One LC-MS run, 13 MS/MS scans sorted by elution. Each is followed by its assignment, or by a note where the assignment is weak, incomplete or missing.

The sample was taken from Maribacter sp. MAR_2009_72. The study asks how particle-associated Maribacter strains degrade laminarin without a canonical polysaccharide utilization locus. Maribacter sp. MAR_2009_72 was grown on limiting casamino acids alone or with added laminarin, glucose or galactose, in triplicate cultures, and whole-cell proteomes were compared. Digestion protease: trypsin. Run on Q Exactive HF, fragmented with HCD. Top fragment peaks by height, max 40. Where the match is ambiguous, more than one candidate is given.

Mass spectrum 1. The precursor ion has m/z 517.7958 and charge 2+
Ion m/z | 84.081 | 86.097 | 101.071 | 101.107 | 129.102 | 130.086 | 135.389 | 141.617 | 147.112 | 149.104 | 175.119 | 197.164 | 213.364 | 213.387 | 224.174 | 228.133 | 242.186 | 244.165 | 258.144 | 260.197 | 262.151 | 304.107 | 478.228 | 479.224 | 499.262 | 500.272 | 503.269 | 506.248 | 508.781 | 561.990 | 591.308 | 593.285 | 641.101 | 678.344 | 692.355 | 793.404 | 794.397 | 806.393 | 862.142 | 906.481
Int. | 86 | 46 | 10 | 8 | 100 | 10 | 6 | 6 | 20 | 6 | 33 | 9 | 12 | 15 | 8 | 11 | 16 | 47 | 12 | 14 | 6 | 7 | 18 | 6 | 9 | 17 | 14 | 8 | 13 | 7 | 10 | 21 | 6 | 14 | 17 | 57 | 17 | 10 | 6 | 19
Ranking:
* KLTVSSE(me)TR (confidence 85%)
Formula: C43H79N13O16
Precursor mass error: +0.3 ppm
Intensity explained: 44%
Bond coverage: 6 of 8
What each peak is: 84.081 imm(K-NH3) | 86.097 imm(L/I) | 101.107 a1 | 175.119 y1 | 224.174 b2-H2O | 242.186 b2 | 506.248 y4 | 508.781 precursor-H2O 2+ | 593.285 y5 | 692.355 y6 | 793.404 y7 | 906.481 y8

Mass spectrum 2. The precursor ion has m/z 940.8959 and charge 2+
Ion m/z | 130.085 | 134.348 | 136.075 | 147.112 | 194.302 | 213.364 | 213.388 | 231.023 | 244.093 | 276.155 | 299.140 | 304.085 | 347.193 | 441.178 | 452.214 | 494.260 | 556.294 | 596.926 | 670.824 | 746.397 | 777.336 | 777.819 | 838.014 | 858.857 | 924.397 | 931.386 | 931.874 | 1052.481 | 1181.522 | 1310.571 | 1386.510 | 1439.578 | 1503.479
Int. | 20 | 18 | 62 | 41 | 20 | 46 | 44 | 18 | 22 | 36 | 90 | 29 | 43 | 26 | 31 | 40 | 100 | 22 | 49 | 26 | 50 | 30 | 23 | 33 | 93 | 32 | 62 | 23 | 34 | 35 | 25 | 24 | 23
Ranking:
* YYNEEEKGDEEFAEK via the M+1 peak (confidence 99%)
Formula: C82H114N18O33
Intensity explained: 60%
Bond coverage: 11 of 14
What each peak is: 130.085 y1-NH3 | 136.075 imm(Y) | 147.112 y1 | 244.093 int NE | 276.155 y2 | 299.140 a2 | 347.193 y3 | 441.178 b3 | 494.260 y4 | 777.336 y13 2+ | 858.857 y14 2+ | 924.397 y8 | 931.386 precursor-H2O 2+ | 931.874 precursor-NH3 2+ | 1052.481 y9 | 1181.522 y10 | 1310.571 y11 | 1386.510 b11

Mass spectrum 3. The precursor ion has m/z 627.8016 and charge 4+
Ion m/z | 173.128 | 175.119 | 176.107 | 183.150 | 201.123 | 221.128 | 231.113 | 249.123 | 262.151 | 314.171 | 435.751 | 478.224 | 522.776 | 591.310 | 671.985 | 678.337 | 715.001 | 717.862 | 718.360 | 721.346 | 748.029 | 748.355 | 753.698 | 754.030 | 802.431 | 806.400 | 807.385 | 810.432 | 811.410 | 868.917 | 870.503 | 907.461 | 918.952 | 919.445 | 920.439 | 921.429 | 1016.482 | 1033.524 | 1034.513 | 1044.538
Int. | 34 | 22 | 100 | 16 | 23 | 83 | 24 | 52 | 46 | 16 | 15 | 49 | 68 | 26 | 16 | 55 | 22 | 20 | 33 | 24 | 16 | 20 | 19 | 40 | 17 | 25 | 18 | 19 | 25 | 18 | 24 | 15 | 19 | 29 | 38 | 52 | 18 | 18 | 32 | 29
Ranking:
* FTVEGHTDSVGSEKLN(deam)QSLSESR (confidence 60%)
* FTVEGHTDSVGSEKLNQ(deam)SLSESR (confidence 35%)
What each peak is under the best match: 173.128 int TV-CO | 175.119 y1 | 201.123 int TV | 221.128 a2 | 231.113 b2-H2O | 249.123 b2 | 262.151 y2 | 478.224 y4 | 591.310 y5 | 678.337 y6 | 718.360 y13 2+ | 754.030 y21 3+ | 806.400 y7 | 811.410 y15 2+ | 868.917 y16 2+ | 919.445 y17 2+ | 921.429 y8 | 1016.482 y19 2+ | 1034.513 y9

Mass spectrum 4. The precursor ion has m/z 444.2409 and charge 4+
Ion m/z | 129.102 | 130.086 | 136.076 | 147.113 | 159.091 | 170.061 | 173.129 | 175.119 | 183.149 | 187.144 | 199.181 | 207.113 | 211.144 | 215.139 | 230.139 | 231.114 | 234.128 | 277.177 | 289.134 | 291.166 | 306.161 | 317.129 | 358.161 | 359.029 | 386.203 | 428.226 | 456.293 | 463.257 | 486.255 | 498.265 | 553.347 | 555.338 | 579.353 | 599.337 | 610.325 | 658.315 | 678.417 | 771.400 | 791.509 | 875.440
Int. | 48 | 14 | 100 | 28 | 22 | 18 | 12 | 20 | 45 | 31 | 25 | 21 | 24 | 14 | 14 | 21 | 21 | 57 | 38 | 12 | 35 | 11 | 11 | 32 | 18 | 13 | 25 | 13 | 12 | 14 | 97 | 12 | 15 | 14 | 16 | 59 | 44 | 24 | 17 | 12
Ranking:
* LKDELYQIISE(me)HSGK (confidence 90%)
Formula: C79H128N20O26
Precursor mass error: +2.0 ppm
Intensity explained: 34%
Bond coverage: 7 of 14
What each peak is: 129.102 y1-H2O | 130.086 y1-NH3 | 136.076 imm(Y) | 147.113 y1 | 291.166 y3 | 358.161 int DEL | 386.203 y7 2+ | 428.226 y4 | 486.255 b4 | 498.265 y9-NH3 2+ | 599.337 b5 | 658.315 y6 | 771.400 y7

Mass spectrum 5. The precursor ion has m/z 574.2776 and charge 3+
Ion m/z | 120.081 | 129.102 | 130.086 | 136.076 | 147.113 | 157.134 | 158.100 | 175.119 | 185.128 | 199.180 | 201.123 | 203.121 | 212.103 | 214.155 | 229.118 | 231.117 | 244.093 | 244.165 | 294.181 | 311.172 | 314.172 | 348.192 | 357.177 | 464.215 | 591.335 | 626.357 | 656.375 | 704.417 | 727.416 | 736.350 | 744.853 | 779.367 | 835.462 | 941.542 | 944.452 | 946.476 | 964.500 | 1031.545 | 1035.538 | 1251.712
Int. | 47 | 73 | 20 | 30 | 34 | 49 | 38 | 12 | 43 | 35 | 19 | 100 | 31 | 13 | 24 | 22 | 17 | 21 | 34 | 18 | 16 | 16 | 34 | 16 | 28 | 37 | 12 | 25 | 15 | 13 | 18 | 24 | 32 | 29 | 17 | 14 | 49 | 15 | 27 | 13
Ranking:
* MVEASEKDMTGFVFK via the M+2 peak (confidence 85%)
Formula: C76H119N17O24S2
Intensity explained: 35%
Bond coverage: 4 of 14
What each peak is: 120.081 imm(F) | 129.102 y1-H2O | 130.086 y1-NH3 | 147.113 y1 | 203.121 a2 | 231.117 b2 | 294.181 y2 | 464.215 y8-NH3 2+ | 736.350 y13-NH3 2+ | 744.853 y13 2+ | 944.452 y8

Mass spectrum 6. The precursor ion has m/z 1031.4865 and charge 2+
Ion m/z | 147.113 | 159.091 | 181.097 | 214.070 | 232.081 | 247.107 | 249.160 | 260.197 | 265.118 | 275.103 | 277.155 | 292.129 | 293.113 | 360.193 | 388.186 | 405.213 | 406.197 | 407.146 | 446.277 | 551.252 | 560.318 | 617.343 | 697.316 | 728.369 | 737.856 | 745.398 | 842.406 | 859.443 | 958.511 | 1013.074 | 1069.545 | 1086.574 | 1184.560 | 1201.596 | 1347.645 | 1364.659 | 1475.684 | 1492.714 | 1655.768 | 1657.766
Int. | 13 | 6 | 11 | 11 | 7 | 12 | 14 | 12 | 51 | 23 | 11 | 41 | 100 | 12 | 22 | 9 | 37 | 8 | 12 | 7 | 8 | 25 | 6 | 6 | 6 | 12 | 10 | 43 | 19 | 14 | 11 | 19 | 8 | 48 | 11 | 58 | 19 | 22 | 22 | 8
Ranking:
* EYIYQYDQVNQGNWIK via the M+1 peak (confidence 99%)
Formula: C95H133N23O29
Intensity explained: 89%
Bond coverage: 14 of 15
What each peak is: 147.113 y1 | 159.091 imm(W) | 249.160 int YI-CO | 260.197 y2 | 265.118 a2 | 275.103 b2-H2O | 277.155 int YI | 292.129 int YQ | 293.113 b2 | 388.186 b3-H2O | 405.213 int IYQ | 406.197 b3 | 446.277 y3 | 551.252 b4-H2O | 560.318 y4 | 617.343 y5 | 697.316 b5 | 728.369 y6-NH3 | 737.856 y12-H2O 2+ | 745.398 y6 | 842.406 y7-NH3 | 859.443 y7 | 958.511 y8 | 1069.545 y9-NH3 | 1086.574 y9 | 1184.560 y10-NH3 | 1201.596 y10 | 1347.645 y11-NH3 | 1364.659 y11 | 1475.684 y12-NH3 | 1492.714 y12 | 1655.768 y13

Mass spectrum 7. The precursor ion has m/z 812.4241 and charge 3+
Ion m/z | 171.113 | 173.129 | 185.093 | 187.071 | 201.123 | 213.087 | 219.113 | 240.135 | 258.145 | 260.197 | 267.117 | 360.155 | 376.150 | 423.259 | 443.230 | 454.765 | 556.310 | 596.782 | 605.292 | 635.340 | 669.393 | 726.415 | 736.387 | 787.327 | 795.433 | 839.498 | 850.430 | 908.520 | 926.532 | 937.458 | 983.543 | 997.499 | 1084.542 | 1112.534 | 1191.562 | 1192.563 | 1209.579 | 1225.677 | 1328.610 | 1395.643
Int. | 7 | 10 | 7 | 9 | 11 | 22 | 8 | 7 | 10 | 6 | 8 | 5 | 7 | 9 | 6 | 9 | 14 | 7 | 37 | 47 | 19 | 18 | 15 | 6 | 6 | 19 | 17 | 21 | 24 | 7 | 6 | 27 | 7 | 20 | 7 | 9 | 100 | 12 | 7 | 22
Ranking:
* AAGKDIIGLSLGEPDFNTPDYIK via the M+1 peak (confidence 99%)
Formula: C110H172N26O36
Intensity explained: 90%
Bond coverage: 14 of 22
What each peak is: 171.113 int IG | 173.129 int LS-CO | 185.093 int PD-CO | 187.071 int GE | 201.123 int LS | 213.087 int PD | 240.135 int GLS-H2O | 258.145 int GLS | 260.197 y2 | 360.155 int PDF | 376.150 int PDY | 423.259 y3 | 454.765 b10-H2O 2+ | 556.310 b6 | 596.782 y10-NH3 2+ | 605.292 y10 2+ | 635.340 y5 | 669.393 b7 | 726.415 b8 | 736.387 y6 | 839.498 b9 | 850.430 y7 | 908.520 b10-H2O | 926.532 b10 | 997.499 y8 | 1112.534 y9 | 1191.562 y10-H2O | 1192.563 y10-NH3 | 1209.579 y10 | 1225.677 b13 | 1395.643 y12

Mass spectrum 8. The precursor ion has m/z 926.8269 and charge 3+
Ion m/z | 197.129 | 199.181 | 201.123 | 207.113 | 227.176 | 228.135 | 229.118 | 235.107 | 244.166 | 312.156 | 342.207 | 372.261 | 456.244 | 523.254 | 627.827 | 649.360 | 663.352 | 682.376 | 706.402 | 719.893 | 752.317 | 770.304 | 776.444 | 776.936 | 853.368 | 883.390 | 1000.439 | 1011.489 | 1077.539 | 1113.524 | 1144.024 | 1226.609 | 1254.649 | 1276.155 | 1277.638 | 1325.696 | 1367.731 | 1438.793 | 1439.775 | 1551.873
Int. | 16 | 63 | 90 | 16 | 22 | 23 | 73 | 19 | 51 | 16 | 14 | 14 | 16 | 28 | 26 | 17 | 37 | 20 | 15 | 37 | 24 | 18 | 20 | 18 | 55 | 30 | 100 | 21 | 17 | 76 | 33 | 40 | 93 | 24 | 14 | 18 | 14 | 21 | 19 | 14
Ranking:
* LLPVDKLEKEDTGLLLFTNDGSMTK via the M+1 peak (confidence 90%)
Formula: C123H205N29O41S
Intensity explained: 45%
Bond coverage: 8 of 24
What each peak is: 197.129 int PV | 199.181 a2 | 227.176 b2 | 312.156 int PVD | 523.254 y5 | 682.376 b12-H2O 2+ | 719.893 b13 2+ | 752.317 y7 | 776.444 b14 2+ | 853.368 y8 | 1000.439 y9 | 1113.524 y10 | 1226.609 y11 | 1276.155 y23 2+ | 1438.793 b13 | 1551.873 b14

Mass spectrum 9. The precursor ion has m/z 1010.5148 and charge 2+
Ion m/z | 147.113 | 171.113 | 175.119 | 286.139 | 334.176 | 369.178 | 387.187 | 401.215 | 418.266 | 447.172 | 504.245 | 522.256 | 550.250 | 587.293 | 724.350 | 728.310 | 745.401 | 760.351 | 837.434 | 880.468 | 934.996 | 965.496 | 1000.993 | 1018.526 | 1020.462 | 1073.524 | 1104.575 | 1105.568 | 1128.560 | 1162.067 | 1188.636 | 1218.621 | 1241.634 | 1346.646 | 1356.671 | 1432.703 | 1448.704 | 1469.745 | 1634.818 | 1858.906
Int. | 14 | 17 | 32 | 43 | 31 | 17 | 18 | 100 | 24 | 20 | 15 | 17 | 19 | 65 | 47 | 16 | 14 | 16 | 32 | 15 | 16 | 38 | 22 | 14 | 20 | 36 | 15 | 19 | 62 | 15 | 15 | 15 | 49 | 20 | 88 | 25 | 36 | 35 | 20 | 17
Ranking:
* LGTDYIDLYQLHWPER via the M+1 peak (confidence 90%)
Formula: C94H135N23O27
Intensity explained: 61%
Bond coverage: 12 of 15
What each peak is: 171.113 b2 | 175.119 y1 | 369.178 b4-H2O | 387.187 b4 | 401.215 y3 | 522.256 a5 | 550.250 b5 | 587.293 y4 | 724.350 y5 | 760.351 b7-H2O | 837.434 y6 | 965.496 y7 | 1000.993 precursor-H2O 2+ | 1128.560 y8 | 1241.634 y9 | 1356.671 y10 | 1432.703 b12 | 1469.745 y11

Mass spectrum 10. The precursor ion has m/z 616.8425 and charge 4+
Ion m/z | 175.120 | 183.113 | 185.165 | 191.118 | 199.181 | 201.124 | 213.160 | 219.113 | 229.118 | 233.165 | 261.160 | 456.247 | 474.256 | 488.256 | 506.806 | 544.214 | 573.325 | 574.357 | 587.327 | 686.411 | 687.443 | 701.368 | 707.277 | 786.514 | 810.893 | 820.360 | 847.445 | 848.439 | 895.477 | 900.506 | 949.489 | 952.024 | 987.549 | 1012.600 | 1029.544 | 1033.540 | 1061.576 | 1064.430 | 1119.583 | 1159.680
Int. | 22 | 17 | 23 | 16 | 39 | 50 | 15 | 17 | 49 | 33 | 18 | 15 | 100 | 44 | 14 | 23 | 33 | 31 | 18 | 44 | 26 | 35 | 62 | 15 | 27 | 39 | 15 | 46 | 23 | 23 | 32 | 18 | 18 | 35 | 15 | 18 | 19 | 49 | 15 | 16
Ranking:
* IDIFALNEQMKFPEVLGEIKK via the M+2 peak (confidence 90%)
Formula: C114H184N26O32S
Intensity explained: 25%
Bond coverage: 9 of 20
What each peak is: 201.124 a2 | 229.118 b2 | 506.806 y9 2+ | 574.357 y5 | 687.443 y6 | 786.514 y7 | 895.477 y15 2+ | 952.024 y16 2+ | 987.549 y17 2+ | 1012.600 y9 | 1159.680 y10

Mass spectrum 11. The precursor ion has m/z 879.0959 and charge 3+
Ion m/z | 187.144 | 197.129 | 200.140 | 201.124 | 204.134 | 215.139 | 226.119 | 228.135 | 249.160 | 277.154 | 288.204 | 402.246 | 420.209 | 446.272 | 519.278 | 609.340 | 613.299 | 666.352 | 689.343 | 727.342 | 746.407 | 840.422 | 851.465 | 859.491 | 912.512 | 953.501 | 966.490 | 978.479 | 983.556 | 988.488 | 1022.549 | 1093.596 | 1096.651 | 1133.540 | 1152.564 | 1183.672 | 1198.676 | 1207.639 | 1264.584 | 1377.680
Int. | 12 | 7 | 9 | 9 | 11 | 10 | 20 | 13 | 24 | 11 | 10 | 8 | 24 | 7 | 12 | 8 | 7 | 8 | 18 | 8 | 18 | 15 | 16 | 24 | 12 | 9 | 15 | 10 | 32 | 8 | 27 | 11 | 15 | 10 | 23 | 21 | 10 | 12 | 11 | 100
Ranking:
* IYGEQGKIEDMYNAYLNLVSEGK via the M+1 peak (confidence 98%)
Formula: C117H180N28O39S
Intensity explained: 31%
Bond coverage: 11 of 22
What each peak is: 204.134 y2 | 249.160 a2 | 277.154 b2 | 420.209 y4 | 519.278 y5 | 746.407 y7 | 859.491 y8 | 1022.549 y9 | 1093.596 y10 | 1133.540 b10 | 1207.639 y11 | 1264.584 b11

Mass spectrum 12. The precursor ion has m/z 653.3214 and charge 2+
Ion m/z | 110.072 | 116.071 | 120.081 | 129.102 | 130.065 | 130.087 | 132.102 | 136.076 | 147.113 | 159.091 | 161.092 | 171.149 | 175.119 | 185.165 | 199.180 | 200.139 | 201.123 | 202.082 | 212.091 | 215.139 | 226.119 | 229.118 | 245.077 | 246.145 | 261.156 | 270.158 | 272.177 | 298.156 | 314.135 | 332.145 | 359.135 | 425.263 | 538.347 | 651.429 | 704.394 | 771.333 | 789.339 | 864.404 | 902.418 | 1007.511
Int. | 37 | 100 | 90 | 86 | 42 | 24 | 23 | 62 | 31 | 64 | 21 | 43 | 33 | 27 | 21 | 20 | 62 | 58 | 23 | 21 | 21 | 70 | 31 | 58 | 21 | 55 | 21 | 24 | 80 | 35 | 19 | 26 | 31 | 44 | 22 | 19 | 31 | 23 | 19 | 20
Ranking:
* TSE(me)VGDWLASNI (confidence 35%)
What each peak is: 132.102 y1 | 159.091 imm(W) | 161.092 a2 | 229.118 y2-NH3 | 246.145 y2 | 314.135 b3-H2O | 332.145 b3 | 359.135 int GDW | 771.333 b7-H2O | 789.339 b7 | 902.418 b8

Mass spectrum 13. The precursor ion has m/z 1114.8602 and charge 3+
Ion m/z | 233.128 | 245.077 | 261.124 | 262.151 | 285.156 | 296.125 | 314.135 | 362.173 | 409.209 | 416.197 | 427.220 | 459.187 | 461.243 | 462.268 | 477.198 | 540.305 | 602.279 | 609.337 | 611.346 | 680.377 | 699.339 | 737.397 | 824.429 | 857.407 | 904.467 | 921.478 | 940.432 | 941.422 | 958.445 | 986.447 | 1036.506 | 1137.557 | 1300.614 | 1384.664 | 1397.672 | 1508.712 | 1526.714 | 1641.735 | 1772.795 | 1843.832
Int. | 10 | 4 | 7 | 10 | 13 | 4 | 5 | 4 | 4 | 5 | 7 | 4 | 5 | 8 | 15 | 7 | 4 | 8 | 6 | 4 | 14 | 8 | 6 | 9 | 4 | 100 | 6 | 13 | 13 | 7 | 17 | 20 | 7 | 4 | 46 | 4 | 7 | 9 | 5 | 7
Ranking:
* GNLMWDAGLPESLIAMDEPYTDPSGAFTVSR via the M+2 peak (confidence 99%)
Formula: C147H222N36O49S2
Intensity explained: 94%
Bond coverage: 20 of 30
What each peak is: 233.128 int PY-CO | 245.077 int DE | 261.124 int PY | 262.151 y2 | 285.156 b3 | 296.125 int PES-H2O | 314.135 int PES | 362.173 int PYT | 416.197 b4 | 427.220 int LPES | 461.243 y9 2+ | 462.268 y4 | 477.198 int PYTD | 540.305 int PESLI | 602.279 b5 | 609.337 y5 | 611.346 int PESLIA | 680.377 y6 | 699.339 y13 2+ | 737.397 y7 | 824.429 y8 | 921.478 y9 | 940.432 b9-H2O | 941.422 b9-NH3 | 958.445 b9 | 1036.506 y10 | 1137.557 y11 | 1300.614 y12 | 1384.664 b13 | 1397.672 y13 | 1508.712 y14-H2O | 1526.714 y14 | 1641.735 y15 | 1772.795 y16 | 1843.832 y17